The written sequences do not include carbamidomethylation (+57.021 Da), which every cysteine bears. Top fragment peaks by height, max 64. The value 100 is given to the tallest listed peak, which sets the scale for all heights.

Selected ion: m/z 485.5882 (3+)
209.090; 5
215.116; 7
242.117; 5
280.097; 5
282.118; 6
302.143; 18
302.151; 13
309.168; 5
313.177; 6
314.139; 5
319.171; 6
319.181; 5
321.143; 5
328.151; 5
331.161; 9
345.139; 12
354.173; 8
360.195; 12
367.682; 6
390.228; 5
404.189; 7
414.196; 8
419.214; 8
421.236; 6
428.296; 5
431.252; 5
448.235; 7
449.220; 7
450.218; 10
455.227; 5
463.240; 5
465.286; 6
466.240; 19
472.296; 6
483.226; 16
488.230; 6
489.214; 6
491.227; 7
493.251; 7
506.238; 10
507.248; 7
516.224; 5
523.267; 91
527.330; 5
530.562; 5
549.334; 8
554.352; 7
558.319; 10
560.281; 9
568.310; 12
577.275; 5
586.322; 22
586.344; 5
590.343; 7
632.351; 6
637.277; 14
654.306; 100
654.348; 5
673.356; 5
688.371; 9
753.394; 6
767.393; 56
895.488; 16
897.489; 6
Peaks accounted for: 319.171 = y3 +SGR, 466.240 = y4 +F, 523.267 = y5 +G, 654.306 = y6 +M, 767.393 = y7 +L, 895.488 = y8 +K, 331.161 = b3 +SKD, 688.371 = b7, 215.116 = y2-NH3, 302.143 = y3-NH3, 448.235 = y4-H2O, 449.220 = y4-NH3, 506.238 = y5-NH3, 637.277 = y6-NH3, 314.139 = b3-NH3, 560.281 = b11-NH3^2
Suggested sequence: SKDAGTKLMGFSGR (confidence 99%)
Chemical formula: C61H103N19O20S | Calculated mass: 1453.7347 Da | Error: +5.5 ppm | Intensity explained: 53% | Backbone bonds with an ion: 7 of 13 | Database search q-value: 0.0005 | Observed mass: 1453.743 Da

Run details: The digestion used trypsin.